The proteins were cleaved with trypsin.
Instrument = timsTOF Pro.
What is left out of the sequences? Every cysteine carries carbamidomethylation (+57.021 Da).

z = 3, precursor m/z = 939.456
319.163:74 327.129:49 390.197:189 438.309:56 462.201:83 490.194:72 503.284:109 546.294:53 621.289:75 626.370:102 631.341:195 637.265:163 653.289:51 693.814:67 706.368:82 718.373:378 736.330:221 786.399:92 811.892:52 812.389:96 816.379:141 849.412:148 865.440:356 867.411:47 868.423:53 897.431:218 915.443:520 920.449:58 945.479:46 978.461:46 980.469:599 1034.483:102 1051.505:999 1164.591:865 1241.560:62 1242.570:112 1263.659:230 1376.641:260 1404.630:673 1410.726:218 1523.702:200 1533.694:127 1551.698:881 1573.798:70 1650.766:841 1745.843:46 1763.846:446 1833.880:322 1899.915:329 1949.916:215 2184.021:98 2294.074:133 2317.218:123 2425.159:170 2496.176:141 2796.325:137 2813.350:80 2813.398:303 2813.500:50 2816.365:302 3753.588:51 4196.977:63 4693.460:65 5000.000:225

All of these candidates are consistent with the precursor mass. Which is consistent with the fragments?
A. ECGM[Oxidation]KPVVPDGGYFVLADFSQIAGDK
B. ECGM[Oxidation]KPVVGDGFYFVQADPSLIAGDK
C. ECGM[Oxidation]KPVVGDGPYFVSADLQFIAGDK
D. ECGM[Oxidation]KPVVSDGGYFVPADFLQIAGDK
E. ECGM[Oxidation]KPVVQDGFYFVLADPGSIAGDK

Answer: A
The b and y ion matches total 13 for A, 4 for B, 8 for C, 5 for D and 4 for E.

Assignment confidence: very strong, 99%
Assigned peaks: 319.163 is y3 | 327.129 is int PDGG | 390.197 is y4 | 490.194 is int PDGGY | 503.284 is y5 | 631.341 is y6 | 637.265 is int PDGGYF | 718.373 is y7 | 865.440 is y8 | 980.469 is y9 | 1034.483 is y10-NH3 | 1051.505 is y10 | 1164.591 is y11 | 1263.659 is y12 | 1410.726 is y13 | 1573.798 is y14 | 1899.915 is y18